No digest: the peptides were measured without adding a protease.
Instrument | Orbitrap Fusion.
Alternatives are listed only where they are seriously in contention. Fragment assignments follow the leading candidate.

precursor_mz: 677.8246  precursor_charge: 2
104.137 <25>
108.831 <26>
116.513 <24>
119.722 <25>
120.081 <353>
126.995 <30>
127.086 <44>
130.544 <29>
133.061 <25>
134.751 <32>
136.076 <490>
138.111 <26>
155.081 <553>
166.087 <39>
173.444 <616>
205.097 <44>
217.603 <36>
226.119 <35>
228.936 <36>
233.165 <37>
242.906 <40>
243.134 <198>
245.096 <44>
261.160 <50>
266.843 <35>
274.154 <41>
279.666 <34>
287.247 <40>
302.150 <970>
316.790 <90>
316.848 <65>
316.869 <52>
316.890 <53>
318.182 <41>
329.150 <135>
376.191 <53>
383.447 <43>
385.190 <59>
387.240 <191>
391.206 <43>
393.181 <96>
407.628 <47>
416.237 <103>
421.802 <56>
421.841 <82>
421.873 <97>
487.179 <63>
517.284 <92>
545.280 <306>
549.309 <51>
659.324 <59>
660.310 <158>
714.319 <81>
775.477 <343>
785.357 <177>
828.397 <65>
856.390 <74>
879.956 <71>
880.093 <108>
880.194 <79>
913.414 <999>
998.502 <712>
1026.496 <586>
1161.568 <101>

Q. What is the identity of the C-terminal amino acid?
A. Phenylalanine (F).

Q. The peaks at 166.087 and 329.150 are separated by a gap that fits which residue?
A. Observed 163.063, residue mass 163.063, matched to tyrosine (Y).

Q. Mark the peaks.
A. y1 166.087 | y2 329.150 | b6 714.319 | b7 785.357 | b7^2 393.181 | b8 856.390 | b9 913.414 | b10 1026.496 | a8 828.397 | a10 998.502 | imm. F 120.081 | imm. Y 136.076

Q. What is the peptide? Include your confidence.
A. REQDANAAGLYF
Probability correct: 99%
Could also be: -

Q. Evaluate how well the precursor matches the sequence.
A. Theoretical m/z 677.8229; mass error +2.4 ppm.

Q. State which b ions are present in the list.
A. b6, b7, b8, b9 and b10.

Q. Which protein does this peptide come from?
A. Sterile alpha motif domain-containing protein 5 (SAMD5, Q5TGI4), residues 63 to 74.

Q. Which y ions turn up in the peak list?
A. y1 and y2.